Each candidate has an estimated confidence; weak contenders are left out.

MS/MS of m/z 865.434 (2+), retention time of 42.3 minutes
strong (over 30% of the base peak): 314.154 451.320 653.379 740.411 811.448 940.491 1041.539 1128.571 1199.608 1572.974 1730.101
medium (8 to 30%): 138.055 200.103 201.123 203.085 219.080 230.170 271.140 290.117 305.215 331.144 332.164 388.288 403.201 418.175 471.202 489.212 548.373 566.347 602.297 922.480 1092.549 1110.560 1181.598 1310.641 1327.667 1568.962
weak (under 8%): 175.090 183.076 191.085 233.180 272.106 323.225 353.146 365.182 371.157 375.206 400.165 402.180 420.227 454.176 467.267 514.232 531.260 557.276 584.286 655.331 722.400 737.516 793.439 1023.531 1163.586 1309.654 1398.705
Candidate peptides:
1. LSMAQASTEASSDK[TMTpro]	99%
Modified residues: a TMTpro tag on K14; Calculated monoisotopic mass: 1728.8525 Da; Explained intensity: 79%; Backbone bonds with an ion: 12 of 13; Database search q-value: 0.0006; From protein: Protein-arginine deiminase type-2 (Padi2, P20717); Organism: Rattus norvegicus; Precursor neutral mass: 1728.853 Da; Residues whose order the peaks leave open: L1-S2
Explained peaks: 451.320 [y(1)] | 566.347 [y(2)] | 653.379 [y(3)] | 740.411 [y(4)] | 811.448 [y(5)] | 940.491 [y(6)] | 1041.539 [y(7)] | 1128.571 [y(8)] | 1199.608 [y(9)] | 1327.667 [y(10)] | 1398.705 [y(11)] | 201.123 [b(2)] | 332.164 [b(3)] | 403.201 [b(4)] | 531.260 [b(5)] | 602.297 [b(6)] | 722.400 [y(4)-H2O] | 793.439 [y(5)-H2O] | 922.480 [y(6)-H2O] | 1023.531 [y(7)-H2O] | 1110.560 [y(8)-H2O] | 1181.598 [y(9)-H2O] | 1309.654 [y(10)-H2O] | 1310.641 [y(10)-NH3] | 655.331 [y(10)-H2O²⁺] | 314.154 [b(3)-H2O] | 514.232 [b(5)-NH3] | 584.286 [b(6)-H2O] | 375.206 [a(4)] | 175.090 [int MA-CO] | 191.085 [int SM-CO] | 200.103 [int AQ] | 203.085 [int MA] | 219.080 [int SM] | 271.140 [int AQA] | 272.106 [int SMA-H2O] | 290.117 [int SMA] | 331.144 [int MAQ] | 402.180 [int MAQA] | 418.175 [int SMAQ] | 305.215 [whole tag]

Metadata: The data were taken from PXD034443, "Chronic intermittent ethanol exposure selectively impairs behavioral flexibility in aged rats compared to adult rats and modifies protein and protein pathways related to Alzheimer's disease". Source species: Rattus norvegicus. Experimental condition: material: hippocampus; time: young adult (8 weeks old at start); tmt mix: ethanol gavage and water gavage rats; fraction: 12. The protein sample was treated with trypsin for digestion. Analysis was carried out on Q Exactive HF.